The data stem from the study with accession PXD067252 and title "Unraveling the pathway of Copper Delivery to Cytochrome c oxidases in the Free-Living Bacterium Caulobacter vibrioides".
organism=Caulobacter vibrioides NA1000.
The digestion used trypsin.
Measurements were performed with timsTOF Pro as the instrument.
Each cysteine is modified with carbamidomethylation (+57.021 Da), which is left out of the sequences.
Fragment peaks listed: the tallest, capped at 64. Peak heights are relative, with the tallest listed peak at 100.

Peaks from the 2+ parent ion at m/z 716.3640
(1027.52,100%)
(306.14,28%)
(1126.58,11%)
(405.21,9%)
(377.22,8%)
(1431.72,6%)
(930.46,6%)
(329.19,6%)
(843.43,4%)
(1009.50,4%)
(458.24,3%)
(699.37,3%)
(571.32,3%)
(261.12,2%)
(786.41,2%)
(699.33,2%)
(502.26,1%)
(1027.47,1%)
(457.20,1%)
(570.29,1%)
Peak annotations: 306.14 (b3); 329.19 (y3); 377.22 (a4); 405.21 (b4); 457.20 (int(PSGSGA)); 458.24 (y4); 502.26 (b5); 571.32 (y5); 699.37 (y7); 786.41 (y8); 843.43 (y9); 930.46 (y10); 1009.50 (y11-18); 1027.52 (y11); 1126.58 (y12); 1431.72 (prec)
Rank 1: TGFVPSGSGAIEPGR
Assignment confidence: firm
Chemical formula: C62H98N18O21
Calculated monoisotopic mass: 1430.7154 Da
Explained intensity: 97%
Cleavages seen: 9 of 14
Organism: Caulobacter vibrioides